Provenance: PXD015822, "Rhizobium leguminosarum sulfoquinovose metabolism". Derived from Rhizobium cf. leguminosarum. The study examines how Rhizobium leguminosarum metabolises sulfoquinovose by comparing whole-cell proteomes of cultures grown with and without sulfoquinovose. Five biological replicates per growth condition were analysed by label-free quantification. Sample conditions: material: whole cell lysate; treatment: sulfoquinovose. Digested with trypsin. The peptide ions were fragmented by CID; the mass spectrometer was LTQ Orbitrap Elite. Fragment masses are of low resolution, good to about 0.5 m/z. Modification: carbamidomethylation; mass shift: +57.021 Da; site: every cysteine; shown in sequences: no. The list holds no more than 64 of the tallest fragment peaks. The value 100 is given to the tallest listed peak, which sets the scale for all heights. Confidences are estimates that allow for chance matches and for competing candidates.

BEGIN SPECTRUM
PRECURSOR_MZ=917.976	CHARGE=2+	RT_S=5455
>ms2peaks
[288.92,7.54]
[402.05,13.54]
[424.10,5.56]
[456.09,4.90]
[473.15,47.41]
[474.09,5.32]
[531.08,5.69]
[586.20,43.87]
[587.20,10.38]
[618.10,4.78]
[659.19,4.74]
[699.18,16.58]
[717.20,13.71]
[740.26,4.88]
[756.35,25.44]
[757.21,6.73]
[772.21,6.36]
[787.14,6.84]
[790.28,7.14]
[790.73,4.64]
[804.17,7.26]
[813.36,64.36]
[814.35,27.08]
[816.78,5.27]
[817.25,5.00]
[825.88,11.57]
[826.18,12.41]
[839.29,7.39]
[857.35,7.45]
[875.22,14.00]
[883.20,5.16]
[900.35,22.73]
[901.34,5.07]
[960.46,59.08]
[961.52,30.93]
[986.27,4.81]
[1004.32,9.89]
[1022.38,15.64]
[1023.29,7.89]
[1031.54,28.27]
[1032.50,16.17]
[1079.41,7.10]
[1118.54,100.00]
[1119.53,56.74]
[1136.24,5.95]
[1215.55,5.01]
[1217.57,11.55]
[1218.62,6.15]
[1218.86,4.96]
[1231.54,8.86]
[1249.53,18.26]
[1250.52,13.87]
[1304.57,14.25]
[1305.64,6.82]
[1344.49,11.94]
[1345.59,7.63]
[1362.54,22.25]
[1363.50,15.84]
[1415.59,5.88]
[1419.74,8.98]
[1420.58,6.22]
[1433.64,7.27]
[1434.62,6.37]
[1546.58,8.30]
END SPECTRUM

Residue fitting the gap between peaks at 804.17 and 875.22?
The gap equals 71.05 and corresponds to alanine (A), which has a residue mass of 71.04.

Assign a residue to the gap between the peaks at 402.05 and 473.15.
The interval measures 71.10 and matches alanine (A), residue mass 71.04.

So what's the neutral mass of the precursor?
1833.937 Da, obtained as 2 × (m/z − 1.00728).

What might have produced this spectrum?
ALACDSVSAFGGIIALNR
Estimated probability: 99%

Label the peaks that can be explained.
y11 at 1118.54; y8 at 813.36; y9 at 960.46; y11 isotope at 1119.53; y4 at 473.15; y5 at 586.20; y9 isotope at 961.52; y10 at 1031.54; y8 isotope at 814.35; y7 at 756.35; b14 at 1362.54; b13 at 1249.53; b7-H2O at 699.18; y10 isotope at 1032.50; b14 isotope at 1363.50; b10 at 1022.38; y13 at 1304.57; b9 at 875.22; b13 isotope at 1250.52; b7 at 717.20; y3 at 402.05; y16 2+ at 826.18; b14-H2O at 1344.49; y12 at 1217.57; y5 isotope at 587.20; b10-H2O at 1004.32; y14 at 1419.74; b13-H2O at 1231.54; b16 at 1546.58; b10 isotope at 1023.29; b14-H2O isotope at 1345.59; y2 at 288.92; b9-H2O at 857.35; b15 at 1433.64; b8 at 804.17; y15 2+ at 790.28; b11 at 1079.41; y13 isotope at 1305.64; y7 isotope at 757.21; b15 isotope at 1434.62; y14 isotope at 1420.58; y12 isotope at 1218.62; b12 at 1136.24; b15-H2O at 1415.59; b5 at 531.08; y4 isotope at 474.09; y16-H2O 2+ at 816.78; y4-NH3 at 456.09; b6 at 618.10

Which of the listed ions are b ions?
b5, b6, b7, b8, b9, b10, b11, b12, b13, b14, b15 and b16.